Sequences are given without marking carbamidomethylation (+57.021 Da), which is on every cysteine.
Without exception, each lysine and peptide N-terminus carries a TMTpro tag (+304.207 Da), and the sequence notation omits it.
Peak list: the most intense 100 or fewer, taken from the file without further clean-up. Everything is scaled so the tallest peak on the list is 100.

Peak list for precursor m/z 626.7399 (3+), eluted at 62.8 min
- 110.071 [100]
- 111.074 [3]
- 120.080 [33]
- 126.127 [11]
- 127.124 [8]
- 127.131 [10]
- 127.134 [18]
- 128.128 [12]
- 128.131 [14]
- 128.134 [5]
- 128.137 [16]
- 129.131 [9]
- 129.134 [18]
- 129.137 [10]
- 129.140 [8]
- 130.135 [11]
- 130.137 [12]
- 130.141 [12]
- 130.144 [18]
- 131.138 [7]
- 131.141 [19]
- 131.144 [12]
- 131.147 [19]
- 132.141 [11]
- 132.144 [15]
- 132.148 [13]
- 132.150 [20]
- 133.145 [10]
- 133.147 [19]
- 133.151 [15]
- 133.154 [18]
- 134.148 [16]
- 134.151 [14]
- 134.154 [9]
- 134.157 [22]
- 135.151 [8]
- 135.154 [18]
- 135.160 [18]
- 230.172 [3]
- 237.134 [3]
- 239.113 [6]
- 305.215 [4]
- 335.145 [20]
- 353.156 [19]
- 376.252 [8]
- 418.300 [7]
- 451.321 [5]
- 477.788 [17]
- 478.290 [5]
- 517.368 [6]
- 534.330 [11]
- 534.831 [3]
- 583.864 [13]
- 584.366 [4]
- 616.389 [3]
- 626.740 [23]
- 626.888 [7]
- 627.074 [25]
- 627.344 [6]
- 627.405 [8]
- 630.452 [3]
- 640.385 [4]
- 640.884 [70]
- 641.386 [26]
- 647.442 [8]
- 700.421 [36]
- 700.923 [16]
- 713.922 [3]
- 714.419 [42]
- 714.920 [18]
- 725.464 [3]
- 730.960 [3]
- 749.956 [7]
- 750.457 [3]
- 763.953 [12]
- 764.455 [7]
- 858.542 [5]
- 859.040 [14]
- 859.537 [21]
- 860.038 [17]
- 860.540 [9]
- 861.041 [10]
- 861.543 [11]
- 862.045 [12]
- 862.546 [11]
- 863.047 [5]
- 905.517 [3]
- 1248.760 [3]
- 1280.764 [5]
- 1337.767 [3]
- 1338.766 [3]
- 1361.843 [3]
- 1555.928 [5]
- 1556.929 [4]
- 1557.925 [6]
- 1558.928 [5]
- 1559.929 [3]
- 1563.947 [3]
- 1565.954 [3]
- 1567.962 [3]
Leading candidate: LVLSTLSGRPVK
Match confidence: strong
Modified residues: only the fixed ones
Monoisotopic mass: 1877.1959 Da
Error: +1.0 ppm
Backbone bonds with an ion: 5 of 11
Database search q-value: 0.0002
Protein: RNA 3'-terminal phosphate cyclase-like protein (RCL1, Q9Y2P8)
Location: 20-31
Species: Homo sapiens
Neutral mass: 1877.198 Da
Fragment matches: reporter ion 126.127, reporter ion 127.124, reporter ion 127.131, reporter ion 127.134, reporter ion 128.128, reporter ion 128.131, reporter ion 128.134, reporter ion 128.137, reporter ion 129.131, reporter ion 129.134, reporter ion 129.137, reporter ion 129.140, reporter ion 130.135, reporter ion 130.137, reporter ion 130.141, reporter ion 130.144, reporter ion 131.138, reporter ion 131.141, reporter ion 131.144, reporter ion 131.147, reporter ion 132.141, reporter ion 132.144, reporter ion 132.148, reporter ion 132.150, reporter ion 133.145, reporter ion 133.147, reporter ion 133.151, reporter ion 133.154, reporter ion 134.148, reporter ion 134.151, reporter ion 134.154, reporter ion 134.157, reporter ion 135.151, reporter ion 135.154, reporter ion 135.160, tag ion 305.215, b1+ 418.300, y1+ 451.321, b2+ 517.368, b9++ 616.389, p+++ 626.740, p+++ M+1 627.074, p+++ M+2 627.405, b3+ 630.452, y3+ 647.442, y11++ 730.960, y9+ 1248.760, y10+ 1361.843

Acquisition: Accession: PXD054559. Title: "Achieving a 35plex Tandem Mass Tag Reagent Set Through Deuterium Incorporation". The sample derives from Homo sapiens. The digesting enzyme was trypsin. For these spectra the fragmentation method was HCD.